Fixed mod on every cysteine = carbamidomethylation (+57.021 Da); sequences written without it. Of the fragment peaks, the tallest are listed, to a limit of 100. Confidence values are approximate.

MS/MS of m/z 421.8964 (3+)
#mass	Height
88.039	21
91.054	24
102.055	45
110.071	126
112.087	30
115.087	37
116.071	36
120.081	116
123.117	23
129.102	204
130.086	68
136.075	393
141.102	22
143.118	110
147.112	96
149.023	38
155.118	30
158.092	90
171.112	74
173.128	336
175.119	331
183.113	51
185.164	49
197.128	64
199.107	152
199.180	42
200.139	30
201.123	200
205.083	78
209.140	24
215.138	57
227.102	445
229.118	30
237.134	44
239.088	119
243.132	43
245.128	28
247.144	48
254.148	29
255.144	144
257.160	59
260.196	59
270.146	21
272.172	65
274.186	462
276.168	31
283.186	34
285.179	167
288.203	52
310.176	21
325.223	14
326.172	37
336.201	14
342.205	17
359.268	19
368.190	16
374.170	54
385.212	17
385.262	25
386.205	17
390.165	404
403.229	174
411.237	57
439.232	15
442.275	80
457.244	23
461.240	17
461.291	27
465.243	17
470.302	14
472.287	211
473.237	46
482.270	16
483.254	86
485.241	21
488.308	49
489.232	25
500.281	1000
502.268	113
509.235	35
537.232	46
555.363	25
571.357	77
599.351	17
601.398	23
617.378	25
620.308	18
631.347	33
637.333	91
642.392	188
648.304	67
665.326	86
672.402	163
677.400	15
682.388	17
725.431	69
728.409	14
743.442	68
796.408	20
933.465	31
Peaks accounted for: {"175.119": "y1", "274.186": "y2", "403.229": "y3", "500.281": "y4", "599.351": "y5", "276.168": "b2", "502.268": "b4", "665.326": "b5", "158.092": "y1-NH3", "257.160": "y2-NH3", "386.205": "y3-NH3", "482.270": "y4-H2O", "483.254": "y4-NH3", "485.241": "b4-NH3", "648.304": "b5-NH3", "637.333": "a5", "326.172": "int(VPE)", "374.170": "int(FPE)", "390.165": "int(PEY)", "489.232": "int(PEYV)", "537.232": "int(FPEY)", "102.055": "Imm-E", "112.087": "Imm-R-NH3", "120.081": "Imm-F", "136.075": "Imm-Y"}
Likeliest peptide: KFPEYVPEVR
Chance of being right: 0.99
Modified residues: none
Elemental formula: C60H90N14O16
Precursor mass error: +1.1 ppm
Backbone bonds with an ion: 7 of 9
Taxon: Schistosoma mansoni

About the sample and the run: Taxonomy: Schistosoma mansoni. Conditions of this sample: material: male posterior third (back end); time: adult, 45 days after mouse infection; sex: male. The protease used was trypsin.